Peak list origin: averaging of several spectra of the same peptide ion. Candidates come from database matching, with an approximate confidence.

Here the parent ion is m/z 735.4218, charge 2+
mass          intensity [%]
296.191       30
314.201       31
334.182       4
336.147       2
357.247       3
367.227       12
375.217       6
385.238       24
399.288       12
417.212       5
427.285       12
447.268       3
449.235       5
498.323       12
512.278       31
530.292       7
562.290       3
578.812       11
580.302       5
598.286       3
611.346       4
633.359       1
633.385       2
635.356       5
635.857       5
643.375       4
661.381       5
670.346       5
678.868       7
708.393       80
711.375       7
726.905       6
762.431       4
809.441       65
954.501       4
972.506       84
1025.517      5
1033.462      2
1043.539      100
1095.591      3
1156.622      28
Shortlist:
1. LSLLAYTPVHIDK: secure, 99%
Modifications: none
Calculated mass: 1468.8290 Da
Share of listed intensity explained: 93%
Cleavages seen: 10 of 12
Ion assignments:
375.217: y3 +IDK
512.278: y4 +H
611.346: y5 +V
708.393: y6 +P
809.441: y7 +T
972.506: y8 +Y
1043.539: y9 +A
1156.622: y10 +L
578.812: y10^2
635.356: y11^2 +L
678.868: y12^2 +S
314.201: b3 +LSL
427.285: b4 +L
498.323: b5 +A
661.381: b6 +Y
762.431: b7 +T
1095.591: b10 +PVH
954.501: y8-H2O
1025.517: y9-H2O
670.346: y12-NH3^2
296.191: b3-H2O
643.375: b6-H2O
399.288: a4
633.385: a6
726.905: precursor-NH3^2
334.182: int PVH
336.147: int AYT
385.238: int SLLA
447.268: int PVHI
449.235: int LAYT
562.290: int PVHID
635.857: y11^2+i

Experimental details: Derived from Zea mays. How were the ions fragmented? By CID.